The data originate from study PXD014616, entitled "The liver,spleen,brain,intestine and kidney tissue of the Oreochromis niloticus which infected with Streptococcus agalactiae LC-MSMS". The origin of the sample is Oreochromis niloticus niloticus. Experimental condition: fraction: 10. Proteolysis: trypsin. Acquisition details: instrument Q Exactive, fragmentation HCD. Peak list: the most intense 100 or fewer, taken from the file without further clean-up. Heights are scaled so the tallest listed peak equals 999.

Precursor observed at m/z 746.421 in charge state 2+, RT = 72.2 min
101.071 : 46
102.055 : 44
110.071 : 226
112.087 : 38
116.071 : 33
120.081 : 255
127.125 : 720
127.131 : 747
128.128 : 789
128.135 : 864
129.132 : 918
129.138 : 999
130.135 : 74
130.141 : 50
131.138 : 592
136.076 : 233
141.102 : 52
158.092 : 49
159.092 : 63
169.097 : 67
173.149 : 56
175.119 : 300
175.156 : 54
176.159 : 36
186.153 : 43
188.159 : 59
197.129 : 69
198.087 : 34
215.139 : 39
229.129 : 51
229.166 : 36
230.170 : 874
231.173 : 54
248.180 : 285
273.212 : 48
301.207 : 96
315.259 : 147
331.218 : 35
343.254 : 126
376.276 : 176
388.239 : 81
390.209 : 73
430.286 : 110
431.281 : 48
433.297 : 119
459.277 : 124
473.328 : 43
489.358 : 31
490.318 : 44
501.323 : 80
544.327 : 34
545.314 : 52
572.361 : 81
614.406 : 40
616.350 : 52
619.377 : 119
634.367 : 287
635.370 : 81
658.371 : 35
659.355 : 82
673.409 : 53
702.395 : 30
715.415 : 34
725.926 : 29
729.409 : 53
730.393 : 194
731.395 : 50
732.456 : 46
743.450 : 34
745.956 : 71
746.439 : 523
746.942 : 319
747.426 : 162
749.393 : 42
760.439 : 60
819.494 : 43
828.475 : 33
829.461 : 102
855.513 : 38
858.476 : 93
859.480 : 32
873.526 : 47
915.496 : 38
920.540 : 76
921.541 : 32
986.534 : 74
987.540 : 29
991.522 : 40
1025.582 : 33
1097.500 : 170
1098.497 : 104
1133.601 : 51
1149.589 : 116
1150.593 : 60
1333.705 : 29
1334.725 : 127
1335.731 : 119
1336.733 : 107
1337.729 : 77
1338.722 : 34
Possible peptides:
- (+229.16)-ISAIEDGAFLAR	99%
PTMs: a TMT 6/10/11-plex tag on the N-terminus
Chemical formula: C64[13C]4H111N16[15N]O20
Calculated monoisotopic mass: 1490.8296 Da
Explained intensity: 62%
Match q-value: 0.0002
From protein: ER lipid raft associated 2 (ERLIN2, A0A669B771)
Residues: 288-299
Protein's organism: Oreochromis niloticus
Order not shown by the fragments: L10-A11
Peak labels:
- 102.055: imm E
- 112.087: imm R-NH3
- 120.081: imm F
- 127.125: tag reporter
- 127.131: tag reporter
- 128.128: tag reporter
- 128.135: tag reporter
- 129.132: tag reporter
- 129.138: tag reporter
- 130.135: tag reporter
- 130.141: tag reporter
- 131.138: tag reporter
- 158.092: y1-NH3
- 175.119: y1
- 229.129: y2-NH3
- 230.170: whole tag
- 231.173: whole tag isotope
- 315.259: a1
- 343.254: b1
- 430.286: b2
- 473.328: a3
- 501.323: b3
- 614.406: b4
- 634.367: y6
- 635.370: y6 isotope
- 743.450: b5
- 749.393: y7
- 858.476: b6
- 859.480: b6 isotope
- 915.496: b7
- 986.534: b8
- 987.540: b8 isotope
- 991.522: y9
- 1133.601: b9
- 1149.589: y11
- 1150.593: y11 isotope